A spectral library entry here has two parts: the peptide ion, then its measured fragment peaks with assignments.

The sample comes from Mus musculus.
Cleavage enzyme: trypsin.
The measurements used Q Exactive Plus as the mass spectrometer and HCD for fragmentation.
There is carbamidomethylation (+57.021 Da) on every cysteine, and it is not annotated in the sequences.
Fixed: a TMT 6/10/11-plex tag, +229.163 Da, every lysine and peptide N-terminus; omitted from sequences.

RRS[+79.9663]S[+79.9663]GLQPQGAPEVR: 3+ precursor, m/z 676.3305
110.072 13
175.119 47 y1+
230.170 43 tag ion
259.197 9
271.689 9 b2++
274.187 81 y2+
340.711 9
376.276 11
427.229 16 y8++
469.759 11
483.260 10 y4-NH3+
489.795 17
490.291 11
500.283 15 y4+
509.744 12
538.783 27 b7-H3PO4++
547.789 15
587.770 28 b7++
605.339 24
611.014 88
617.017 59
628.342 28 y6+
637.999 11
638.331 17
642.679 17
643.014 29
643.674 76 precursor-H3PO4+++
644.880 26
649.675 23
667.810 13
669.449 20
670.658 11 precursor-NH3+++
671.107 13
671.357 16
779.423 13
779.926 15
788.432 10
851.451 13
853.453 100 y8+
1151.617 10 y11+
Confidence in the match: near certain

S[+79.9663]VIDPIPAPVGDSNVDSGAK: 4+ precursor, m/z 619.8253
120.081 18
141.103 13 internal PA-CO
169.098 21 internal PA
169.133 21 internal PV-CO
183.149 26
197.129 9 internal PV
230.171 25 tag ion
342.132 10
365.220 13 internal PAPV
369.178 22 a1+
376.276 100 y1+
397.170 9 b1+
398.261 10 b2-H3PO4+
411.203 9
447.312 28 y2+
460.711 12
489.360 27
504.334 40 y3+
505.325 16
537.269 13 internal PAPVGD
557.387 10
558.394 12
591.367 38 y4+
609.319 18 b3+
626.371 32 b4-H3PO4+
687.857 16 y12++
688.373 12 y5-H2O+
706.395 48 y5+
723.429 9 b5-H3PO4+
724.345 75 b4+
738.337 15
759.449 9
760.451 10
771.907 10 y14++
821.398 15 b5+
836.508 18 b6-H3PO4+
906.494 10 a6+
934.484 21 b6+
978.500 8
1178.588 10 y10+
Confidence in the match: near certain

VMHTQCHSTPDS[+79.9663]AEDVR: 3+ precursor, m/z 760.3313
110.072 29 Imm-H
175.119 17 y1+
230.170 14 tag ion
274.187 100 y2+
329.238 8 b1+
413.725 7 b5++
460.278 9 b2+
479.743 6
493.740 10 b6++
548.272 21
562.271 14 b7++
589.293 7 y5+
591.789 6
596.780 13 b8-H2O++
597.337 7 b3+
605.785 11 b8++
638.300 10
647.307 12 b9-H2O++
656.307 6 b9++
658.315 10 y6-H3PO4+
690.940 37
698.376 8
699.949 7
703.930 18
710.868 7
711.366 15
711.863 15
712.351 13
712.442 17
721.667 9
727.671 30 precursor-H3PO4+++
734.010 6
739.928 41
752.919 24
826.445 11 b5+
870.394 36 y8-H3PO4+
954.416 14 b15-H3PO4++
971.442 11 y9-H3PO4+
986.478 11 b6+
1058.474 16 y10-H3PO4+
Confidence in the match: near certain